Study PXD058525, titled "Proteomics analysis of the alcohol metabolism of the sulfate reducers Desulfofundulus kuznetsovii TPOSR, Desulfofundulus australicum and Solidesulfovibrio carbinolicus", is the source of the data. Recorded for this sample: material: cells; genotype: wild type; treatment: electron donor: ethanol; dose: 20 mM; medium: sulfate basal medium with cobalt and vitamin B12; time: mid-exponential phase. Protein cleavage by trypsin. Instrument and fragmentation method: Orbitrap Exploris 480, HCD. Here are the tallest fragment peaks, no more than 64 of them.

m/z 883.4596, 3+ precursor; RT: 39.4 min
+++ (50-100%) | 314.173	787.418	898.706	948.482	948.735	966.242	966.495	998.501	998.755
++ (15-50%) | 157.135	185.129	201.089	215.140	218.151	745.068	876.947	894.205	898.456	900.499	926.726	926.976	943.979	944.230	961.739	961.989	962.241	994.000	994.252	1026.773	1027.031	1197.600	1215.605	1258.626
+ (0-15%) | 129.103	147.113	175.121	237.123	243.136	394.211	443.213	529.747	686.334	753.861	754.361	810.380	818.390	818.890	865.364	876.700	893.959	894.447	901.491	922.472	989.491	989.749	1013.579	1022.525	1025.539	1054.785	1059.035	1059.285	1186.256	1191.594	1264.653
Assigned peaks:
| m/z | ion |
|---|---|
| 175.121 | y1 +R |
| 787.418 | y7 |
| 394.211 | y7++ |
| 900.499 | y8 +L |
| 1013.579 | y9 +L |
| 810.380 | b6 |
| 753.861 | b13++ |
| 818.390 | b14++ +E |
| 989.491 | b8-NH3 |
| 922.472 | b16-H2O++ |
| 237.123 | a2 |
| 754.361 | b13++ M+1 |
| 818.890 | b14++ M+1 |
Putative IDs: {"YTPERYPVNSDLAELLPAEMALR": "90%"}
Modified residues: none
Theoretical neutral mass: 2647.3316 Da
Precursor error: +9.6 ppm
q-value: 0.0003
From protein: General secretion pathway protein GspE (C3Y92_17045, A0A4P6HP28)
Residues: 66-88
Observed mass: 2647.357 Da
Residues whose order the peaks leave open: Y1-Y6, P7-A13, P17-L22